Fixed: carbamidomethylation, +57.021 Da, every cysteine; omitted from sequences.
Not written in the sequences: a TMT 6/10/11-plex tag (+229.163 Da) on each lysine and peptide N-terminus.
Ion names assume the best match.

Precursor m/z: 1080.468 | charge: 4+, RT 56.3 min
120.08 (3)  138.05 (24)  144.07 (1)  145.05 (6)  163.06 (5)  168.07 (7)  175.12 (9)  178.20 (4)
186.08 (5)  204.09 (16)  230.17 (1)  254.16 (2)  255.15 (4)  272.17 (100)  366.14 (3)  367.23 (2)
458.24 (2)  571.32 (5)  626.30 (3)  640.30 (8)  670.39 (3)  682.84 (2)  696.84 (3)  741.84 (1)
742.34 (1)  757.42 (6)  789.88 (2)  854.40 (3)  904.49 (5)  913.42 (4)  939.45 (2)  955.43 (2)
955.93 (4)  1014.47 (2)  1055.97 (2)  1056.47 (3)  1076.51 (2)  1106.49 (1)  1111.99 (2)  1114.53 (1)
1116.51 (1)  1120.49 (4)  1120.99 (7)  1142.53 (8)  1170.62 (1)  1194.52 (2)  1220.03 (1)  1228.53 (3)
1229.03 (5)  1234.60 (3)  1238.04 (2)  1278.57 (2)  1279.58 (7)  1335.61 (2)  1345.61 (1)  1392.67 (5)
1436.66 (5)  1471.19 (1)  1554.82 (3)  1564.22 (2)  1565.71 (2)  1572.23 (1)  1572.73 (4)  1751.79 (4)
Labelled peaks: nothing assigned
Plausible peptides: unknown

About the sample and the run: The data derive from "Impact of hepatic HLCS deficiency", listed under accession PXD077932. The biological source of the sample is Mus musculus. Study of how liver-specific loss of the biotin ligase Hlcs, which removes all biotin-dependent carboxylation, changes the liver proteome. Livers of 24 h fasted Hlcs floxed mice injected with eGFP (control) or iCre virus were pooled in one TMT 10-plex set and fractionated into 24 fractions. Experimental condition: run type: fraction series; material: liver; genotype: Hlcs floxed; time: 24 h fasted; tmt mix: eGFP-injected control and iCre-injected Hlcs liver knockout; fraction: 24. Proteins were digested with trypsin. Instrument: Orbitrap Fusion Lumos (fragmentation by HCD).